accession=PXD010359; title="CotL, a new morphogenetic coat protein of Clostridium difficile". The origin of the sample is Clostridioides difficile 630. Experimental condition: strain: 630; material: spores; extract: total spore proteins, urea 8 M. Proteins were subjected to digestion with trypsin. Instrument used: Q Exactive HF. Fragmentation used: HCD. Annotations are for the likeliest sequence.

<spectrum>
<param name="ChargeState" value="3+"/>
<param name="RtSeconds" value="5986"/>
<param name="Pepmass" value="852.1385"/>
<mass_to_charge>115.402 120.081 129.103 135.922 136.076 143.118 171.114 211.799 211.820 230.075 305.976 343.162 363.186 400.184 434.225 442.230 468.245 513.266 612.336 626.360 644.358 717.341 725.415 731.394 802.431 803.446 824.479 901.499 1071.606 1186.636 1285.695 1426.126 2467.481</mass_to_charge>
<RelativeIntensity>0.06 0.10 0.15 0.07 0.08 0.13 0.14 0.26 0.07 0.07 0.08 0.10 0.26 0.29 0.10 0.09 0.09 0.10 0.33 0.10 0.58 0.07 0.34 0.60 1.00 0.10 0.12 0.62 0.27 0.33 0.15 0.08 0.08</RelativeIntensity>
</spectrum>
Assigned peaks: {"y3": 363.186, "y4": 434.225, "y6": 644.358, "y7": 731.394, "y8": 802.431, "y9": 901.499, "y11": 1071.606, "y12": 1186.636, "y13": 1285.695, "b2": 171.114, "b4": 400.184, "b5": 513.266, "b6": 612.336, "b7": 725.415, "b8": 824.479, "y1-H2O": 129.103, "y6-H2O": 626.360, "a2": 143.118, "int ND": 230.075, "int NDI": 343.162, "int VNDI": 442.230}
Sequence: AVNDIVLVGSTSIVDGLVASPLASEK - 99%
PTMs: none
Calculated monoisotopic mass: 2553.3901 Da
Error: +1.4 ppm
Backbone bonds with an ion: 15 of 25
Source protein: Precursor of the S-layer proteins (slpA, Q183M8)
Species: Clostridioides difficile
Neutral mass: 2553.394 Da